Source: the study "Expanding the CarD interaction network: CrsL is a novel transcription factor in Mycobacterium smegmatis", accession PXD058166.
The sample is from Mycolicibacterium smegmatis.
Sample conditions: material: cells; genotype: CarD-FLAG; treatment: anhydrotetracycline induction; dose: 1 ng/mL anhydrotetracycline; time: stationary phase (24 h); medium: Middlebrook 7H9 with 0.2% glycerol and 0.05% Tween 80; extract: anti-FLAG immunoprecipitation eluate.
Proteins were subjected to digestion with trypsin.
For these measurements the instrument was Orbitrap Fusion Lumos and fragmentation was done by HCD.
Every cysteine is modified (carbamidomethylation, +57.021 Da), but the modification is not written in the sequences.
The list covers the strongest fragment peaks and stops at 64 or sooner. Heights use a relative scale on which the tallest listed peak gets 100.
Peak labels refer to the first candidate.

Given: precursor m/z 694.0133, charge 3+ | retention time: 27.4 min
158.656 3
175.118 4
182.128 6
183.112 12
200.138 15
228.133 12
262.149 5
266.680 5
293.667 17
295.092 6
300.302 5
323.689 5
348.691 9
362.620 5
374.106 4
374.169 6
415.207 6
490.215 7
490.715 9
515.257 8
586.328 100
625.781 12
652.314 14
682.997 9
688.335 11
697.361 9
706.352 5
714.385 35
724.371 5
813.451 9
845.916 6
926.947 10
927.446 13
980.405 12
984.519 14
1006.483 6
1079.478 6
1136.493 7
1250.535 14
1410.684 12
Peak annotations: 175.118 y1 +R | 262.149 y2 +S | 586.328 y5 +PNL | 293.667 y5²⁺ | 714.385 y6 +Q | 813.451 y7 +V | 984.519 y9 +GN | 1410.684 y13 | 926.947 y17²⁺ | 228.133 b2 +QV | 697.361 y6-NH3 | 348.691 y6-H2O²⁺ | 374.169 b3-NH3 | 515.257 b5-H2O | 652.314 b6-H2O | 980.405 b9-NH3 | 490.215 b9-H2O²⁺ | 1079.478 b10-NH3 | 1136.493 b11-NH3 | 1250.535 b12-NH3 | 200.138 a2 | 688.335 precursor-NH3³⁺ | 490.715 b9-H2O²⁺ iso1 | 927.446 y17²⁺ iso1
Leading candidate: QVYAAHPDDVGNVQPNLSR
Conf.: strong
Elemental formula: C89H138N28O30; Theoretical neutral mass: 2079.0134 Da; Error: +2.3 ppm; Backbone bonds with an ion: 8 of 18; Order not fixed by the main ion series: Q1-V2, Y3-H6, P7-V10, G11-N12, P15-L17